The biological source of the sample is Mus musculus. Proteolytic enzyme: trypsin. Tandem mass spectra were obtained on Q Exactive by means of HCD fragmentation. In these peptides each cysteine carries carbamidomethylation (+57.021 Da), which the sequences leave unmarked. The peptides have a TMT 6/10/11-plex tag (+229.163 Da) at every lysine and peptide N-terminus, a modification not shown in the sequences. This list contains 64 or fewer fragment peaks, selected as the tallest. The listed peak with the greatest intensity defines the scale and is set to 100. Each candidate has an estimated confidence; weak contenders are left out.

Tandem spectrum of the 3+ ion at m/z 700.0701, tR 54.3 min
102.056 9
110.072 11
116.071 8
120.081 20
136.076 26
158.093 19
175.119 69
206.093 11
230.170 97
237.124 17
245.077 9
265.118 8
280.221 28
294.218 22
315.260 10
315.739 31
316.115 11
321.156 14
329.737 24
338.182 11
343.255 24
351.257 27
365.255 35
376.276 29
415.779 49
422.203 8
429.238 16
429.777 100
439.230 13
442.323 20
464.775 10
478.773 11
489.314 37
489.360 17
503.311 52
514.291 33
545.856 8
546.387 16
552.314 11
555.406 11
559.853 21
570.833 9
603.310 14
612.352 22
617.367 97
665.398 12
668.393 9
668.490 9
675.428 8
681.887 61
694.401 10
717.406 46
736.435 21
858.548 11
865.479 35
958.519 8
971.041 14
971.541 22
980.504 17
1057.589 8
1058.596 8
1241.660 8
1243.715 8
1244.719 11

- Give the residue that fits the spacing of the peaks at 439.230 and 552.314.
  The gap equals 113.084 and corresponds to leucine or isoleucine (L/I), which has a residue mass of 113.084.

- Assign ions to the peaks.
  {"175.12": "y1 +R", "338.18": "y2 +Y", "439.23": "y3 +T", "552.31": "y4 +L", "665.40": "y5 +L", "736.44": "y6 +A", "865.48": "y7 +E", "980.50": "y8 +D", "294.22": "b1++ +K", "329.74": "b2++ +A", "365.26": "b3++ +A", "858.55": "b4 +E", "429.78": "b4++", "503.31": "b5++ +F", "559.85": "b6++ +L", "617.37": "b7++ +D", "681.89": "b8++ +E", "717.41": "b9++ +A", "158.09": "y1-NH3", "321.16": "y2-NH3", "422.20": "y3-NH3", "694.40": "p-NH3+++", "237.12": "int TY-CO", "245.08": "int DE", "265.12": "int TY", "316.12": "int DEA", "102.06": "immonium E", "120.08": "immonium F", "136.08": "immonium Y", "230.17": "intact tag"}

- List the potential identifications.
  KAAEFLDEALLTYR [99%]
Further peaks fit a co-eluting peptide: LVILEGELER (2+, m/z 700.42): b2 442.32, b3 555.41, y5 603.31, b4 668.49, y8 958.52, y9 1057.59